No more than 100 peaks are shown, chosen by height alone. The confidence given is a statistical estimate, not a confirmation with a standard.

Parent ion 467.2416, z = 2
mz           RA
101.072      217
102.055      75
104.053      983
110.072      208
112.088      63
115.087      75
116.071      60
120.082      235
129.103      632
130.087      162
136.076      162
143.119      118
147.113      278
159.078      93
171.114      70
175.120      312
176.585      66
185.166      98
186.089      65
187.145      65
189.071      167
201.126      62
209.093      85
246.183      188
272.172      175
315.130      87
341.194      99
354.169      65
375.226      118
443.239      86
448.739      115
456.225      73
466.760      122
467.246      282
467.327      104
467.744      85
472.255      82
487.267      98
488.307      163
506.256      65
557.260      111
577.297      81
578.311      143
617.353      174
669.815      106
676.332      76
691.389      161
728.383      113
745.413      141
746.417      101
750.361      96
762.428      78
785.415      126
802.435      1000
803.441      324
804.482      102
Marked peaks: 101.072 [imm. Q]; 102.055 [imm. E]; 104.053 [imm. M]; 129.103 [y1-H2O]; 130.087 [y1-NH3]; 147.113 [y1]; 186.089 [int. GQ]; 189.071 [b2]; 246.183 [y2]; 315.130 [int. GQE]; 375.226 [y3]; 488.307 [y4]; 617.353 [y5]; 728.383 [y6-NH3]; 745.413 [y6]; 746.417 [y6 iso1]; 785.415 [y7-NH3]; 802.435 [y7]; 803.441 [y7 iso1]
Peptide matches:
1. MGQELEVK (99%)
Modified residues: none | Elemental formula: C39H68N10O14S | Precursor mass error: +5.3 ppm | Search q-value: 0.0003 | Protein: Polyribonucleotide nucleotidyltransferase (pnp, A0A4V0YQN0) | Residues: 674-681 | Order not fixed by the main ion series: none

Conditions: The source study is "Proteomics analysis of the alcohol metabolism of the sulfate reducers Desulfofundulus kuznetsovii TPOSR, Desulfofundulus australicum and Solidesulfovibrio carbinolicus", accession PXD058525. Enzymatic digestion was performed using trypsin. The instrument in this experiment was Orbitrap Exploris 480; ions were fragmented by HCD.